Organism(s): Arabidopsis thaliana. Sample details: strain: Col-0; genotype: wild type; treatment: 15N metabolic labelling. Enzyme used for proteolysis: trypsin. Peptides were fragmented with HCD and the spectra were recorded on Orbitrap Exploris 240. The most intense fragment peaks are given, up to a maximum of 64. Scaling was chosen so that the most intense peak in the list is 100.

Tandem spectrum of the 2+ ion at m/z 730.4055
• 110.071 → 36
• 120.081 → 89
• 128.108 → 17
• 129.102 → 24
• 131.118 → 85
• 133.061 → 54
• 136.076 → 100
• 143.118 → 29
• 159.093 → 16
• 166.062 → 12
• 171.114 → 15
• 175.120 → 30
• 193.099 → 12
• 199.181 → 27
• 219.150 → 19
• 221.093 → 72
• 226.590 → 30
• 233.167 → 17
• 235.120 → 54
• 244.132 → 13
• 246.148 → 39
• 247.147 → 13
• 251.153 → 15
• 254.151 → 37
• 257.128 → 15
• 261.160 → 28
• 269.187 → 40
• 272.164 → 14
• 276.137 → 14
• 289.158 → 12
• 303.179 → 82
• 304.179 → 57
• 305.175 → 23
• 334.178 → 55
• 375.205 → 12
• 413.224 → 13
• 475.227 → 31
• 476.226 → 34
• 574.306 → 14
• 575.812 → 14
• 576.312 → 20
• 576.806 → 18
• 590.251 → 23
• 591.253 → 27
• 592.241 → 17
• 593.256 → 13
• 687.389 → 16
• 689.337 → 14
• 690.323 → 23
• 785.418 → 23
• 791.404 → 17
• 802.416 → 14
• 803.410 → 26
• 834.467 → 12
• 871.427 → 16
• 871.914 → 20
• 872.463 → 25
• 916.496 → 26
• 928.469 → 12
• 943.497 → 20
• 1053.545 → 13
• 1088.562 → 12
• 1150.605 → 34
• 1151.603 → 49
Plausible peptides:
1) VFQQALQGAIGTLN [favoured]
2) VFQQALQGALGTLN [outside chance]
The sequence fits with Ile and with Leu.
Measured neutral mass: 1458.796 Da
Peak labels (first sequence):
- Imm-F, 120.08
- y1, 133.06
- a2, 219.15
- y2, 246.15
- b2, 247.15
- b3, 375.21
- b5, 574.31
- b6, 687.39
- b8, 872.46
- b9, 943.50